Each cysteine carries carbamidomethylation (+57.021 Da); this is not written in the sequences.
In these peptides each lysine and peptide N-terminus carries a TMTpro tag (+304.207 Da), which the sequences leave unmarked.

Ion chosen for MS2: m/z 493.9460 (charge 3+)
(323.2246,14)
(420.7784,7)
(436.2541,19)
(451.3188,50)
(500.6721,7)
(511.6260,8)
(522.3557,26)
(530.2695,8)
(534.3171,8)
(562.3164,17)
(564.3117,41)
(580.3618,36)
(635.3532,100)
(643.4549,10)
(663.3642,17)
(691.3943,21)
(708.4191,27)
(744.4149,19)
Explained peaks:
ion	m/z
y1	451.3188
y2	580.3618
y3	708.4191
b1	436.2541
b2	564.3117
b3	635.3532
y3-NH3	691.3943
Shortlist:
1. MQAHQEK 0.99
Modified residues: only the fixed ones
Precursor error: +0.1 ppm
Explained intensity: 67%
Backbone bonds with an ion: 6 of 6
From protein: Inositol 1,4,5-trisphosphate receptor-interacting protein (ITPRIP, Q8IWB1)
Location: 41-47
Organism: Homo sapiens
Measured neutral mass: 1478.816 Da
Order not shown by the fragments: none

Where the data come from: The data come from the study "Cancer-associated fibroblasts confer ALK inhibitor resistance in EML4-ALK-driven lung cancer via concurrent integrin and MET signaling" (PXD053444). Source species: Homo sapiens. Sample conditions: run type: fraction series; extract: whole proteome (no phospho-enrichment); tmt channels: vehicle (DMSO) or ALK inhibitor (AL1), monoculture or coculture with fibroblasts, 4 replicates each; fraction: 14. The protease here was trypsin. Recorded on Q Exactive.